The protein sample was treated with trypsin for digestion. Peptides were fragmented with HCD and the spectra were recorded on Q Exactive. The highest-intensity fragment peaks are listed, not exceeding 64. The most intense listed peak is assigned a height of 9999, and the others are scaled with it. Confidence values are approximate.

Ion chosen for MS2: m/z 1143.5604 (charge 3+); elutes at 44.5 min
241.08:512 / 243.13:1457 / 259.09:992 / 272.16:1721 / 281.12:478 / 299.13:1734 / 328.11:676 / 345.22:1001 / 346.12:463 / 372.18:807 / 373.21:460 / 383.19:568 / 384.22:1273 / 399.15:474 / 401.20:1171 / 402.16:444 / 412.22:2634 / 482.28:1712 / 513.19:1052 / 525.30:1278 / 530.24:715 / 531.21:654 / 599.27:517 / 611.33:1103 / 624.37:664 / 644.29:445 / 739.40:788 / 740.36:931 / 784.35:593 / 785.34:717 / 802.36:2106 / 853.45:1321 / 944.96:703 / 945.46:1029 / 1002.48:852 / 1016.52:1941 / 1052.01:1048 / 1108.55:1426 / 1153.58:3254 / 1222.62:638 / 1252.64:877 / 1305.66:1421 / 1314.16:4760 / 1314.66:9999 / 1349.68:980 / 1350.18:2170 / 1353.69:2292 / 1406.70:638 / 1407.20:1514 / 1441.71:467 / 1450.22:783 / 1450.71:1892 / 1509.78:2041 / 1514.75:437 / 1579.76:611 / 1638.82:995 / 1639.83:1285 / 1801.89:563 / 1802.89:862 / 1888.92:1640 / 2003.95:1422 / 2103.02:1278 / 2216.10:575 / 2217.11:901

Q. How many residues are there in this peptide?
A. 31 residues long.

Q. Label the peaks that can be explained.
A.
y3	345.22
y4	482.28
y5	611.33
y6	740.36
y7	853.45
y8	1016.52
y9	1153.58
y10	1252.64
y11	1353.69
y13	1509.78
y14	1638.82
y15	1801.89
y16	1888.92
y16^2+	944.96
y17	2003.95
y17^2+	1002.48
y18	2103.02
y18^2+	1052.01
y19	2216.10
y19^2+	1108.55
y23^2+	1314.16
y24^2+	1349.68
y25^2+	1406.70
y26^2+	1450.22
y27^2+	1514.75
b3	272.16
b4	401.20
b5	530.24
b8	802.36
y26-NH3^2+	1441.71
b4-H2O	383.19
b6-H2O	599.27
b8-H2O	784.35
b8-NH3	785.34
a4	373.21
EE-H2O internal	241.08
IE internal	243.13
EE internal	259.09
PSN-H2O internal	281.12
PSN internal	299.13
EES-H2O internal	328.11
EES internal	346.12
IEE internal	372.18
ESNA internal	402.16
PSNI internal	412.22
PSNII internal	525.30
PSNIIV internal	624.37
y16^2+ 13C	945.46
y23^2+ 13C	1314.66
y24^2+ 13C	1350.18
y25^2+ 13C	1407.20
y26^2+ 13C	1450.71
y14 13C	1639.83
y15 13C	1802.89
y19 13C	2217.11

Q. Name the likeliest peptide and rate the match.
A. SAIEESNAPSNIIVDSYEGVTVHYLEEHGIR
Confidence in the match: 99%

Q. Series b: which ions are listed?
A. b3, b4, b5 and b8.

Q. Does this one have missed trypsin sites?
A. None present.

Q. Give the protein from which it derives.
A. Phosphopantetheine adenylyltransferase (coaD, B5Y7V9, Coprothermobacter proteolyticus), residues 56 to 86.